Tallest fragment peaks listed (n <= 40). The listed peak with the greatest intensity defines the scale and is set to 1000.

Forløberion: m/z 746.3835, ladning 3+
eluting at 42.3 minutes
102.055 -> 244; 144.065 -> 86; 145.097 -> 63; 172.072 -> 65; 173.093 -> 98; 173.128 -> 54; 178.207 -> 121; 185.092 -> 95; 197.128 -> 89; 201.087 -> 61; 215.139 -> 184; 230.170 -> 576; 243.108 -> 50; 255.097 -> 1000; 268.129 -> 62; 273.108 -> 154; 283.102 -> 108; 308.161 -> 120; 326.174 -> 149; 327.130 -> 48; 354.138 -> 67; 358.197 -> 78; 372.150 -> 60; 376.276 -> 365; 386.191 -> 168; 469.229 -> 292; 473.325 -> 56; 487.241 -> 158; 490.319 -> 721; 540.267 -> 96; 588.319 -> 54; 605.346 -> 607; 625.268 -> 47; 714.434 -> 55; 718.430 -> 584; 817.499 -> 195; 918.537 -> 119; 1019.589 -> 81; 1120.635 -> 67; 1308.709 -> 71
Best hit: [+42.0106]-TEITAEGNASTTTTVIDNK[+229.1629] (firm)
Mods: acetylation on the N-terminus and a TMT 6/10/11-plex tag on K19; Elemental formula: C90[13C]4H158N23[15N]O38; Calculated mass: 2236.1273 Da; Matched intensity: 87%; Bond coverage: 13 of 18; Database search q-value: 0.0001; Species: Mus musculus; Neutral mass: 2236.129 Da
Ion assignments: immonium E = 102.055, b1 = 144.065, internal TA-CO = 145.097, internal GN = 172.072, internal TA = 173.093, internal IT-H2O = 197.128, internal AE = 201.087, internal IT = 215.139, cleaved tag = 230.170, internal GNA = 243.108, b2-H2O = 255.097, b2 = 273.108, a3 = 358.197, internal AEGN = 372.150, y1 = 376.276, b3 = 386.191, b4-H2O = 469.229, b4 = 487.241, y2 = 490.319, b5-H2O = 540.267, y3-NH3 = 588.319, y3 = 605.346, y4 = 718.430, y5 = 817.499, y6 = 918.537, y7 = 1019.589, y8 = 1120.635, y10 = 1308.709

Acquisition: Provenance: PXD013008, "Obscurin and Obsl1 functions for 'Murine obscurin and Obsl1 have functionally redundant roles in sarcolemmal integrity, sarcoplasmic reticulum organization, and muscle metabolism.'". Sample from Mus musculus. Sample details: run type: fraction series; material: tibialis anterior muscle. The protease used was trypsin. Fragmentation was carried out by HCD, with LTQ Orbitrap Elite as the instrument.